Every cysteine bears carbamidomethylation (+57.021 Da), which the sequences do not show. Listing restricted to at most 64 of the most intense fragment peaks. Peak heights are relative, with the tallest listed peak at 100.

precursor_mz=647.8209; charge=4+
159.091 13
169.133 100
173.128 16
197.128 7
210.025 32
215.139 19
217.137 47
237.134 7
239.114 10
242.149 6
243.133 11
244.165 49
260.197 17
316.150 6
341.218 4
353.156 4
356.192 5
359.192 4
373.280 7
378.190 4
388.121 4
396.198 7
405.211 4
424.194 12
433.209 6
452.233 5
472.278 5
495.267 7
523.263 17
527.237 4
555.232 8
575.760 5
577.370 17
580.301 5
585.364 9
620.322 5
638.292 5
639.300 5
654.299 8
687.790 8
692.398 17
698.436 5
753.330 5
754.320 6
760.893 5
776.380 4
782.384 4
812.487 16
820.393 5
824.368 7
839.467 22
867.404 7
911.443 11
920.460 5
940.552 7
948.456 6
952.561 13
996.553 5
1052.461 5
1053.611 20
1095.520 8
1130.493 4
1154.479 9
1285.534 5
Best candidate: LMANTHVWDSENHTIFN[Deamidated]GFLLK
Conf.: 0.90
Chemical formula: C118H174N30O34S | Mass error: +0.6 ppm | Explained intensity: 30% | Precursor neutral mass: 2587.254 Da
Peak assignments: 159.09 [immonium W] | 217.14 [a(2)] | 260.20 [y(2)] | 353.16 [NTH internal] | 373.28 [y(3)] | 424.19 [ANTH internal] | 433.21 [IFN[Deamidated]G internal] | 577.37 [y(5)] | 692.40 [y(6)] | 760.89 [y(13)++] | 839.47 [y(7)] | 911.44 [y(15)++] | 952.56 [y(8)] | 1053.61 [y(9)]

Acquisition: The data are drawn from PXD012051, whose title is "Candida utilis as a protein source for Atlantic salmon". The biological source of the sample is Salmo salar. Digest: trypsin. Recorded on Q Exactive.